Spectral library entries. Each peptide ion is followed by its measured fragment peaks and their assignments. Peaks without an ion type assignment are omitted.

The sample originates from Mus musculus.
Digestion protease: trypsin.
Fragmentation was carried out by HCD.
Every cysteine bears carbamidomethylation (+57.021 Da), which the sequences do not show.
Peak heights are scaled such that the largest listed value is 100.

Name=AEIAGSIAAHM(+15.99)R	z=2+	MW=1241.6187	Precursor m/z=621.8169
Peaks
• 86.097 → 76.3 <immonium L/I>
• 102.055 → 10.9 <immonium E>
• 110.071 → 56.9 <immonium H>
• 158.092 → 8.5 <y1-NH3>
• 173.092 → 58.4 <a2>
• 175.119 → 59.4 <y1>
• 198.087 → 10.1 <internal AGS-H2O>
• 201.087 → 100.0 <b2>
• 216.098 → 7.9 <internal AGS>
• 240.133 → 17.4 <internal GSI-H2O>
• 242.150 → 12.5 <internal IAG>
• 258.143 → 13.9 <internal GSI>
• 314.171 → 40.4 <b3>
• 322.152 → 9.4 <y2>
• 385.211 → 10.6 <b4>
• 429.713 → 8.4 <y8++>
• 433.238 → 13.0 <y9-CH4SO++>
• 459.213 → 11.5 <y3>
• 465.232 → 17.3 <y9++>
• 511.251 → 10.0 <b6-H2O>
• 513.270 → 12.6 <y10-NH3++>
• 521.775 → 13.0 <y10++>
• 530.251 → 19.1 <y4>
• 577.794 → 9.5 <y11-NH3++>
• 601.284 → 27.3 <y5>
• 612.802 → 17.3 <p-H2O++>
• 613.313 → 12.5 <p-NH3++>
• 714.368 → 13.4 <y6>
• 794.429 → 47.7 <y8-CH4SO>
• 801.406 → 8.3 <y7>
• 858.423 → 49.6 <y8>
• 865.467 → 32.8 <y9-CH4SO>
• 929.462 → 35.7 <y9>
//
Reliability: confident, 99%

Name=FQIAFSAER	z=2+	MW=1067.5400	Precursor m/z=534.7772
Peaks
• 84.045 → 5.3 <immonium E-H2O>
• 86.097 → 45.3 <immonium L/I>
• 101.071 → 4.4 <immonium Q>
• 102.055 → 4.7 <immonium E>
• 112.087 → 2.0 <immonium R-NH3>
• 120.081 → 100.0 <immonium F>
• 157.133 → 6.5 <internal IA-CO>
• 158.092 → 3.5 <y1-NH3>
• 175.119 → 23.5 <y1>
• 185.129 → 3.6 <internal IA>
• 201.087 → 1.9 <internal AE>
• 214.155 → 2.4 <internal QI-CO>
• 223.109 → 1.9 <y4-NH3++>
• 242.150 → 2.0 <internal QI>
• 248.137 → 3.4 <a2>
• 259.108 → 14.6 <b2-NH3>
• 276.134 → 56.4 <b2>
• 375.202 → 2.6 <y3>
• 389.219 → 4.9 <b3>
• 452.241 → 4.3 <y8-H2O++>
• 462.230 → 9.0 <y4>
• 609.299 → 17.1 <y5>
• 680.335 → 31.6 <y6>
• 793.419 → 32.6 <y7>
• 904.458 → 4.0 <y8-NH3>
//
Reliability: confident, 99%

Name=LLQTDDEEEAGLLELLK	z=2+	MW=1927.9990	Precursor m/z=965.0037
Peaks
• 147.113 → 41.5 <y1>
• 199.180 → 100.0 <a2>
• 227.175 → 69.7 <b2>
• 240.098 → 46.3 <internal EAG-H2O>
• 242.149 → 35.3 <internal AGL>
• 258.108 → 26.4 <internal EAG>
• 260.196 → 36.0 <y2>
• 355.235 → 40.8 <b3>
• 373.281 → 32.8 <y3>
• 502.324 → 39.4 <y4>
• 615.405 → 33.3 <y5>
• 785.517 → 60.4 <y7>
• 842.921 → 49.1 <y15-H2O++>
• 856.554 → 55.8 <y8>
• 956.481 → 27.9 <p-NH3++>
• 985.598 → 45.2 <y9>
• 1114.640 → 54.1 <y10>
• 1243.660 → 27.8 <y11>
• 1244.655 → 32.9 <y11 iso1>
• 1358.698 → 39.3 <y12>
• 1473.732 → 51.3 <y13>
• 1556.751 → 20.2 <b14>
• 1574.785 → 80.9 <y14>
//
Reliability: confident, 99%

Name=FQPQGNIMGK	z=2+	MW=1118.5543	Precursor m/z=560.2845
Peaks
• 84.045 → 3.9 <immonium Q-NH3>
• 84.081 → 11.4 <immonium K-NH3>
• 86.097 → 24.3 <immonium L/I>
• 87.056 → 3.1 <immonium N>
• 101.071 → 15.5 <immonium Q>
• 104.053 → 5.0 <immonium M>
• 120.081 → 100.0 <immonium F>
• 129.102 → 16.5 <y1-H2O>
• 130.086 → 7.2 <y1-NH3>
• 147.112 → 11.0 <y1>
• 186.122 → 2.8 <y2-H2O>
• 204.134 → 7.8 <y2>
• 248.137 → 3.6 <a2>
• 259.108 → 14.7 <b2-NH3>
• 276.134 → 27.4 <b2>
• 335.174 → 6.7 <y3>
• 397.182 → 8.1 <internal PQGN>
• 414.206 → 7.1 <y8-NH3++>
• 422.719 → 27.9 <y8++>
• 619.323 → 15.9 <y6>
• 730.347 → 3.3 <y7-NH3>
• 844.435 → 36.2 <y8>
//
Reliability: confident, 99%

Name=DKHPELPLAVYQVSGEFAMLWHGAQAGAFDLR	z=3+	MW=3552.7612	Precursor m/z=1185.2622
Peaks
• 244.129 → 18.6 <b2>
• 288.203 → 100.0 <y2>
• 340.186 → 11.2 <internal PEL>
• 363.176 → 65.6 <b3-H2O>
• 381.188 → 51.9 <b3>
• 571.786 → 21.0 <y11++>
• 607.279 → 10.9 <b5>
• 664.829 → 10.7 <y12++>
• 678.352 → 10.0 <y6>
• 702.350 → 15.7 <b6-H2O>
• 720.368 → 37.0 <b6>
• 877.441 → 11.2 <y8>
• 882.441 → 10.6 <b16++>
• 948.476 → 20.2 <y9>
• 960.440 → 11.1 <y17++>
• 991.498 → 16.3 <b18++>
• 1001.534 → 12.1 <b9>
• 1005.512 → 90.5 <y10>
• 1032.493 → 11.3 <y19++>
• 1104.208 → 16.8 <y30+++>
• 1104.542 → 41.6 <b20-H2O++>
• 1142.569 → 63.4 <y11>
• 1179.580 → 15.3 <p-NH3+++>
• 1206.590 → 10.0 <b21++>
• 1227.575 → 19.8 <y22++>
• 1312.615 → 11.9 <y24++>
• 1328.652 → 54.8 <y12>
• 1330.641 → 19.6 <b24-NH3++>
• 1391.699 → 14.5 <b12>
• 1438.690 → 13.8 <b26++>
• 1441.711 → 17.4 <y13>
• 1490.772 → 10.9 <b13>
• 1538.751 → 13.4 <y28++>
• 1572.736 → 19.9 <y14>
• 1578.756 → 18.9 <y29-NH3++>
• 1587.276 → 92.5 <y29++>
• 1633.761 → 25.3 <b30++>
• 1643.776 → 15.2 <y15>
• 1773.854 → 10.4 <y16-NH3>
• 1976.901 → 13.5 <y18>
• 2063.929 → 14.5 <y19>
//
Reliability: confident, 99%